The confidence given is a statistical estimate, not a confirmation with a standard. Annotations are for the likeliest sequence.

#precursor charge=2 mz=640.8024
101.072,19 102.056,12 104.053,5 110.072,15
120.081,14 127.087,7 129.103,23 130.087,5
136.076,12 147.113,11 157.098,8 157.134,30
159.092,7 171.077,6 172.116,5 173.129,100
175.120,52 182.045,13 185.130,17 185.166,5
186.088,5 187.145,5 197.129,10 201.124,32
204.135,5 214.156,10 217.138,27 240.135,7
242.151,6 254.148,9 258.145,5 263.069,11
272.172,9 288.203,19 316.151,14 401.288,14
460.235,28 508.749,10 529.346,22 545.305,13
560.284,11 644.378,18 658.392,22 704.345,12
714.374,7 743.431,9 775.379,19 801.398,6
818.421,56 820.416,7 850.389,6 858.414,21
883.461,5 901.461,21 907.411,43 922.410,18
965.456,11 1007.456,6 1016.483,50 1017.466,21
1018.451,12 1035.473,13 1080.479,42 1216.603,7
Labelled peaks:
  175.12 y1
  288.20 y2
  401.29 y3
  529.35 y4
  658.39 y5
  818.42 y6
  965.46 y7
  1080.48 y8
  201.12 b2
  316.15 b3
  801.40 y6-NH3
  901.46 y7-CH4SO
  1016.48 y8-CH4SO
  173.13 a2
  101.07 immonium Q
  102.06 immonium E
  104.05 immonium M
Candidate peptides: {"SLDM[Oxidation]C[Carbamidomethyl]EQLIR": "high"}
Calculated mass: 1279.5901 Da | Mass error: +0.1 ppm | Bonds covered: 8 of 9 | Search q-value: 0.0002 | Observed mass: 1279.590 Da | Residues the ladder does not order: S1-L2

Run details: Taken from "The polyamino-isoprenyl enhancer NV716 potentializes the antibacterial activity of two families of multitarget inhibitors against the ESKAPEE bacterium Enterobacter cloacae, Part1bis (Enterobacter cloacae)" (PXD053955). Source organism: Enterobacter cloacae. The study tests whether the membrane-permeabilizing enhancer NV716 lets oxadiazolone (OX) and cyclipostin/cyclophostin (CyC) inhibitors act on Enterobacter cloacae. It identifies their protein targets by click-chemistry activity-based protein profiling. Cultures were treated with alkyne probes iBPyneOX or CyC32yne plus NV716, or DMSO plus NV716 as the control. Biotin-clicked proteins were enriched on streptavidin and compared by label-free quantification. Conditions of this sample: strain: ATCC 23355; material: cell lysate; extract: streptavidin enrichment of click-labelled proteins. The protease used was trypsin. The data come from Q Exactive Plus. Fragment peaks have been charge-reduced to 1+ wherever their charge could be determined.